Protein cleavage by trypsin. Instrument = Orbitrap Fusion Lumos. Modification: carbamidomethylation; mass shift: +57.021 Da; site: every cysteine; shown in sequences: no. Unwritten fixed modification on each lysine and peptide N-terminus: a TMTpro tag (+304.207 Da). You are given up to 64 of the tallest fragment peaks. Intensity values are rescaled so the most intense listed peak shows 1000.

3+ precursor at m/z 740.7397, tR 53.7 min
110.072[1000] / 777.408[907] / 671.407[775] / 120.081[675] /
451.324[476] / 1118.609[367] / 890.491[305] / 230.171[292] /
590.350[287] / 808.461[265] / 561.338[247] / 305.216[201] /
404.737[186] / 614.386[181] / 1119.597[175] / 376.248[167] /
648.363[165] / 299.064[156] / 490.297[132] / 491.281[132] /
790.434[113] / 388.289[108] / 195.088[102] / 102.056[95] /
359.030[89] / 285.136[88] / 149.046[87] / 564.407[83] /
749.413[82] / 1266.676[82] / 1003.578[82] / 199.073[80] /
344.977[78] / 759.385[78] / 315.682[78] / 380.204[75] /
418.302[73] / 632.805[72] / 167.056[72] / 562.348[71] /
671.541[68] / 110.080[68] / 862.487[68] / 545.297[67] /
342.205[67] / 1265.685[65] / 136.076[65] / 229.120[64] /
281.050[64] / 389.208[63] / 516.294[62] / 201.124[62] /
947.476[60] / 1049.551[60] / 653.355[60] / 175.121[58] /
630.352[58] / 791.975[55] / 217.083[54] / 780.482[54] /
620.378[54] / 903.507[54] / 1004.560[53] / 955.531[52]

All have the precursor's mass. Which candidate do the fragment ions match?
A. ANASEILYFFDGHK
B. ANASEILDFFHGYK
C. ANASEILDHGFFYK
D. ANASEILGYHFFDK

Final answer: B, ANASEILDFFHGYK.

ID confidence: 0.99
Peak identities:
| m/z | ion |
|---|---|
| 110.072 | imm(H) |
| 777.408 | b5 |
| 671.407 | y3 |
| 120.081 | imm(F) |
| 451.324 | y1 |
| 1118.609 | b8 |
| 890.491 | b6 |
| 808.461 | y4 |
| 561.338 | b3 |
| 305.216 | cleaved tag |
| 404.737 | y4 2+ |
| 614.386 | y2 |
| 376.248 | b1 |
| 648.363 | b4 |
| 490.297 | b2 |
| 195.088 | HG internal |
| 102.056 | imm(E) |
| 285.136 | FH internal |
| 749.413 | a5 |
| 1003.578 | b7 |
| 199.073 | SE-H2O internal |
| 342.205 | ILD internal |
| 1265.685 | b9 |
| 136.076 | imm(Y) |
| 229.120 | LD internal |
| 201.124 | LD-CO internal |
| 630.352 | b4-H2O |
| 217.083 | SE internal |
| 955.531 | y5 |